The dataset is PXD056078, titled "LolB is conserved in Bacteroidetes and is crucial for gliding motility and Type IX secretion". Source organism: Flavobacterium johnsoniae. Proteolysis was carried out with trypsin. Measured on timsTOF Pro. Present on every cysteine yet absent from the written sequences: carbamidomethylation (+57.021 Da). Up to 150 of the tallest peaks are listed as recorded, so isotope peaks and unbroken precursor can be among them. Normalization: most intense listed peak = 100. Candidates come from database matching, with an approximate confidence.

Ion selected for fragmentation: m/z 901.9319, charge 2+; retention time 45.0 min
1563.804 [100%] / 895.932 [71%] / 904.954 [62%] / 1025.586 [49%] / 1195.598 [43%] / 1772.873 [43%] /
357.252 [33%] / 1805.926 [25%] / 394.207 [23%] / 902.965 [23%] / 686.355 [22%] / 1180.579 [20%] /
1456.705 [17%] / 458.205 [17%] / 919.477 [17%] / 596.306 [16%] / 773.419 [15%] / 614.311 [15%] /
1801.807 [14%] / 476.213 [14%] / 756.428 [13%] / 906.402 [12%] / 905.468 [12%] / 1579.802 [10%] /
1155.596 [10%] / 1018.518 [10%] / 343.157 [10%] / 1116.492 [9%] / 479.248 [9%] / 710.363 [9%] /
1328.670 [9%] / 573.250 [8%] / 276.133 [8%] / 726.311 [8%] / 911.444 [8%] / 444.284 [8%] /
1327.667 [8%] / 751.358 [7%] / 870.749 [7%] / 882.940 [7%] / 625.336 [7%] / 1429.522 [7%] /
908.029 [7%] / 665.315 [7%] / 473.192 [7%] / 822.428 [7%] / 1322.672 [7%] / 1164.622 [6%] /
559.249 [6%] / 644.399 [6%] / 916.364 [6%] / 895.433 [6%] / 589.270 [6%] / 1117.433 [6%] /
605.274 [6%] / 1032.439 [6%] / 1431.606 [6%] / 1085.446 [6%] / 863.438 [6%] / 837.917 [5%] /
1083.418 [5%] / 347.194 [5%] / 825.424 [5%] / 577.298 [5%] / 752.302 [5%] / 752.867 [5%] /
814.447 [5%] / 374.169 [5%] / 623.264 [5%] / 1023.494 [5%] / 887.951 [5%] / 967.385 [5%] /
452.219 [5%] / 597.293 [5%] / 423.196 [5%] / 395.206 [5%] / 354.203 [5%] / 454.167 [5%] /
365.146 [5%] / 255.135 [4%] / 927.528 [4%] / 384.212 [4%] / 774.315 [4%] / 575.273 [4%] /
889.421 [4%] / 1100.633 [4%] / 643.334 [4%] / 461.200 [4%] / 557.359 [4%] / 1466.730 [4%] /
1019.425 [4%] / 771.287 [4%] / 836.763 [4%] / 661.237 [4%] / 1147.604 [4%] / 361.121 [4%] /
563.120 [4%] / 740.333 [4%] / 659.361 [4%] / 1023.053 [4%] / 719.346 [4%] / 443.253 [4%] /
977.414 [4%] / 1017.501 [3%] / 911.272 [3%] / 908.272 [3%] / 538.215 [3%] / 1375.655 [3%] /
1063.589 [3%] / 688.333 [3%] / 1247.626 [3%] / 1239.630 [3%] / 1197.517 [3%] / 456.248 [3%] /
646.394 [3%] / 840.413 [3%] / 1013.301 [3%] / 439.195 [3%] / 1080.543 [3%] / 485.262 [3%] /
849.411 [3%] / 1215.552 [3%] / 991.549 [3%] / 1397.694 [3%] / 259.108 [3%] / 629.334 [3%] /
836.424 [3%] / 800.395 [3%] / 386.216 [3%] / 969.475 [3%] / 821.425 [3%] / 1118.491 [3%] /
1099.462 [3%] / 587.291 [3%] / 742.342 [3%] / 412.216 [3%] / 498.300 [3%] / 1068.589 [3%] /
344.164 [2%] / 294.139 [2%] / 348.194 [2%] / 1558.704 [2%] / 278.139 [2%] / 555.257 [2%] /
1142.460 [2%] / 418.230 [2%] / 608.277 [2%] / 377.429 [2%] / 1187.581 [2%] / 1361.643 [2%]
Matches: {"EAFQFYDEESLSPLK": "90%"}
Modified residues: none
Residues the ladder does not order: E1-Q4, D7-E9, P13-K15
Annotated peaks: 357.252: y3, 444.284: y4, 557.359: y5, 644.399: y6, 1017.501: y9, 1180.579: y10, 1327.667: y11, 476.213: b4, 756.428: y7-NH3, 719.346: y12-H2O²⁺, 458.205: b4-H2O, 605.274: b5-H2O, 1328.670: y11 isotope
Likely also present: MIGGDLVPPAMCYYSK (2+), giving 587.291: b6, 686.355: b7, 1116.492: y9, 1215.552: y10